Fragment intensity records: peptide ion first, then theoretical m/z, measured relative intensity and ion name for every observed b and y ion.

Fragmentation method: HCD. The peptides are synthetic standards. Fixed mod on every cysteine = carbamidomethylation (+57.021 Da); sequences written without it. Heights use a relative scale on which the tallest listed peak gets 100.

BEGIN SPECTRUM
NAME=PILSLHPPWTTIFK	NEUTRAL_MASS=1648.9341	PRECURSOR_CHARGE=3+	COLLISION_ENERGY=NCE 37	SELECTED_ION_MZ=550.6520
          Product m/z    Relative intensity            annotation
=================================================================
             147.1128                    32                    y1
             211.1441                    36                    b2
             294.1812                    40                    y2
             324.2282                    10                    b3
             331.2052                     2                  b6++
             407.2653                     6                    y3
             411.2602                    13                    b4
             446.7500                    15                  y7++
             495.2764                    32                  y8++
             508.3130                     5                    y4
             524.3442                     2                    b5
             563.8058                     8                  y9++
             609.3607                     9                    y5
             661.4032                    15                    b6
             720.4059                     6                 y12++
             776.9479                     4                 y13++
             795.4399                     9                    y6
             892.4927                    32                    y7
             989.5455                   100                    y8
            1126.6044                     2                    y9
            1243.6833                     1                   b11
END SPECTRUM

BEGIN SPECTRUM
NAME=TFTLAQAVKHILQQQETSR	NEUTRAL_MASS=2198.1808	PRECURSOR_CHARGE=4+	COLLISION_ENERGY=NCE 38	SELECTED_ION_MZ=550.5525
          Product m/z    Relative intensity            annotation
=================================================================
             175.1190                    57                    y1
             249.1234                    81                    b2
             262.1510                    24                    y2
             350.1711                    14                    b3
             363.1987                    83                    y3
             492.2412                   100                    y4
             617.3463                    41                y16+++
             620.2998                    83                    y5
             684.3731                    19                 y11++
             726.4221                    14                 b13++
             733.9073                     5                 y12++
             769.4259                    27                 y13++
             833.4552                     6                 y14++
             868.9738                    41                 y15++
             876.4170                    58                    y7
             925.5157                     5                 y16++
             989.5010                    75                    y8
            1102.5851                    42                    y9
            1239.6440                    47                   y10
            1367.7390                    11                   y11
END SPECTRUM

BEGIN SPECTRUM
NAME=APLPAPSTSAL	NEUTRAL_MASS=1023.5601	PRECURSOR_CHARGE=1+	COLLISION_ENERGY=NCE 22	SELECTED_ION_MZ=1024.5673
          Product m/z    Relative intensity            annotation
=================================================================
             282.1812                     2                    b3
             379.2340                     2                    b4
             450.2711                    13                    b5
             547.3239                     1                    b6
             575.3035                    47                    y6
             634.3559                     3                    b7
             646.3406                     1                    y7
             735.4036                     7                    b8
             743.3934                   100                    y8
             822.4356                     8                    b9
             856.4775                    11                    y9
             893.4727                    17                   b10
             953.5302                     4                   y10
END SPECTRUM

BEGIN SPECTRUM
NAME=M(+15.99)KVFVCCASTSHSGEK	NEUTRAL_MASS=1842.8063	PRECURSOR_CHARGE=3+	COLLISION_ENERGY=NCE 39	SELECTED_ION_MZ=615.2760
          Product m/z    Relative intensity            annotation
=================================================================
             147.1128                    48                    y1
             276.1376                    53                    b2
             279.1375                     9                  y5++
             333.1768                    19                    y3
             375.2061                    46                    b3
             416.6934                     8                  y8++
             420.2089                    82                    y4
             522.2745                    40                    b4
             557.2678                    45                    y5
             612.2426                     8                 y11++
             621.3429                    43                    b5
             644.2998                    58                    y6
             745.3475                    52                    y7
             781.3735                    22                    b6
             832.3795                   100                    y8
             903.4166                    51                    y9
            1063.4473                    29                   y10
            1223.4779                    20                   y11
END SPECTRUM

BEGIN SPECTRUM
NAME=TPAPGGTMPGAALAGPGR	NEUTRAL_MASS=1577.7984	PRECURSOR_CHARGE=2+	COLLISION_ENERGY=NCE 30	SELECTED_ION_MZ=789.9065
          Product m/z    Relative intensity            annotation
=================================================================
             175.1190                     3                    y1
             199.1077                    21                    b2
             270.1448                    17                    b3
             329.1932                     3                    y3
             386.2146                     7                    y4
             433.7458                     3                 y10++
             457.2518                     6                    y5
             570.3358                     4                    y6
             582.2882                     2                    b7
             641.3729                     5                    y7
             655.3377                    68                 y15++
             690.8563                    15                 y16++
             712.4100                     2                    y8
             713.3287                     4                    b8
             739.3826                     4                 y17++
             769.4315                     7                    y9
             866.4843                   100                   y10
             997.5248                    18                   y11
            1098.5724                     7                   y12
            1155.5939                     9                   y13
            1212.6154                    16                   y14
            1309.6681                    42                   y15
            1380.7052                    15                   y16
END SPECTRUM

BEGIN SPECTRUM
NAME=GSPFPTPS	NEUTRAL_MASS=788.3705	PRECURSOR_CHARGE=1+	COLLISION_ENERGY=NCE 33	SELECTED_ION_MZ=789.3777
          Product m/z    Relative intensity            annotation
=================================================================
             203.1026                   100                    y2
             242.1135                     8                    b3
             304.1503                     5                    y3
             389.1819                     5                    b4
             401.2031                    27                    y4
             486.2347                     2                    b5
             548.2715                     4                    y5
             587.2824                     4                    b6
             645.3243                     7                    y6
END SPECTRUM

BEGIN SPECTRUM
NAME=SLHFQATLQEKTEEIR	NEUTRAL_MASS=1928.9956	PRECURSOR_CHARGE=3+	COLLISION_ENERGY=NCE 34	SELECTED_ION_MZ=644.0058
          Product m/z    Relative intensity            annotation
=================================================================
             175.1190                    33                    y1
             201.1234                     6                    b2
             243.1290                     2                  b4++
             288.2030                    76                    y2
             338.1823                    75                    b3
             388.2191                    10                  y6++
             393.2007                     4                  b7++
             417.2456                    17                    y3
             449.7427                     1                  b8++
             452.7404                     2                  y7++
             485.2507                    16                    b4
             516.7697                     5                  y8++
             546.2882                    28                    y4
             573.3117                     9                  y9++
             578.2933                     3                 b10++
             613.3093                    17                    b5
             623.8355                     9                 y10++
             647.3359                   100                    y5
             659.3541                    19                 y11++
             684.3464                    21                    b6
             692.8646                     2                 b12++
             723.3834                    15                 y12++
             775.4308                    51                    y6
             785.3940                    20                    b7
             796.9175                    34                 y13++
             865.4470                    13                 y14++
             898.4781                     6                    b8
             904.4734                    55                    y7
            1026.5367                     4                    b9
            1032.5320                    35                    y8
            1145.6161                    16                    y9
            1155.5793                     4                   b10
            1246.6637                    12                   y10
            1317.7009                    14                   y11
            1445.7594                     5                   y12
END SPECTRUM

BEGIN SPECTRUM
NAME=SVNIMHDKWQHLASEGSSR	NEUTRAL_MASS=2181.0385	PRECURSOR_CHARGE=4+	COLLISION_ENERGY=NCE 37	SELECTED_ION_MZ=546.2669
          Product m/z    Relative intensity            annotation
=================================================================
             175.1190                    20                    y1
             187.1077                    26                    b2
             262.1510                     4                    y2
             301.1506                     9                    b3
             349.1830                     4                    y3
             406.2045                    32                    y4
             472.2332                    10                  y9++
             535.2471                    12                    y5
             546.5975                    11                y14+++
             590.2776                     8                y15+++
             620.3006                     3                 b10++
             622.2791                    46                    y6
             627.9724                     3                y16+++
             629.3022                     8                 y11++
             665.9866                    10                y17+++
             688.8300                     3                 b11++
             693.3162                   100                    y7
             750.8631                    13                 y13++
             780.8906                     4                 b13++
             806.4003                    42                    y8
             819.3926                    22                 y14++
             884.9128                    15                 y15++
             917.4387                     3                 b16++
             943.4592                    28                    y9
            1071.5178                    12                   y10
            1257.5970                     9                   y11
            1385.6920                     4                   y12
END SPECTRUM

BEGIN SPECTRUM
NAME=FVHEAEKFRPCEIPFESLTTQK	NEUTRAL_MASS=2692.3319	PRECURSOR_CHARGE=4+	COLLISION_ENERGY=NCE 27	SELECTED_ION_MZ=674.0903
          Product m/z    Relative intensity            annotation
=================================================================
             147.1128                     4                    y1
             275.1714                     2                    y2
             376.2191                     6                    y3
             384.2030                     6                    b3
             477.2667                    22                    y4
             510.9101                    14                b12+++
             513.2456                     2                    b4
             525.7769                    32                  y9++
             548.6048                    18                b13+++
             580.9557                    10                b14+++
             590.3508                     8                    y5
             672.9927                     4                b16+++
             677.3828                    36                    y6
             702.0034                     2                b17+++
             713.3253                     2                    b6
             765.8616                    56                 b12++
             773.3807                     2                b19+++
             806.4254                    28                    y7
             816.4056                     6                y20+++
             822.4036                   100                 b13++
             841.4203                     4                    b7
             870.9299                     4                 b14++
             944.4642                    22                 b15++
             953.4938                    18                    y8
             988.4887                     2                    b8
            1008.9855                     8                 b16++
            1050.5466                    24                    y9
            1052.5015                    10                 b17++
END SPECTRUM

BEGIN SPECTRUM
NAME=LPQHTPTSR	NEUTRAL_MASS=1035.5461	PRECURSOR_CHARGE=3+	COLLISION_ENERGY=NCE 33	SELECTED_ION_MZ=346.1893
          Product m/z    Relative intensity            annotation
=================================================================
             175.1190                    19                    y1
             211.1441                     1                    b2
             230.6293                    13                  y4++
             238.6344                     1                  b4++
             262.1510                    10                    y2
             349.6826                     9                  y6++
             363.1987                    20                    y3
             460.2514                   100                    y4
             462.2383                     6                  y8++
             476.2616                     2                    b4
             561.2991                    46                    y5
             698.3580                    50                    y6
             826.4166                     8                    y7
END SPECTRUM